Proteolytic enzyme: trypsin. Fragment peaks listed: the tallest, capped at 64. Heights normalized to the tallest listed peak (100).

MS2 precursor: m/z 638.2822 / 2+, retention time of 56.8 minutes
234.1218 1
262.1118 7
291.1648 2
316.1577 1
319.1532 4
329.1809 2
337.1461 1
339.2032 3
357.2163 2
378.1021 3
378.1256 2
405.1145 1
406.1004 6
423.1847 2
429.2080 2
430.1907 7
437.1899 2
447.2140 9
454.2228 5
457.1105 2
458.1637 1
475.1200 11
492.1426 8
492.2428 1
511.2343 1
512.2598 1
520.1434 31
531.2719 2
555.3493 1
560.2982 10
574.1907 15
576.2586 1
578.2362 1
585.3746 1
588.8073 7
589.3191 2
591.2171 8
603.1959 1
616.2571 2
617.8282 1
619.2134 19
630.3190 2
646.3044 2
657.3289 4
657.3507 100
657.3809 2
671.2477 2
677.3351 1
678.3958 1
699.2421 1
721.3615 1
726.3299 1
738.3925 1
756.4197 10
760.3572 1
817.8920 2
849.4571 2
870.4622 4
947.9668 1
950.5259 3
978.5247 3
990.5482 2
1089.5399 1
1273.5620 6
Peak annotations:
319.1532  y3
329.1809  y6^2+
378.1021  a3
406.1004  b3
429.2080  y4-H2O
430.1907  y4-NH3
447.2140  y4
454.2228  internal-PLQD
520.1434  b4
560.2982  y5
591.2171  a5
619.2134  b5
657.3507  y6
699.2421  b6-NH3
756.4197  y7
870.4622  y8
Sequences that fit:
1. C[+39.9949]DFNVPLQDGK: moderate, 70%
Observed mass: 1274.550 Da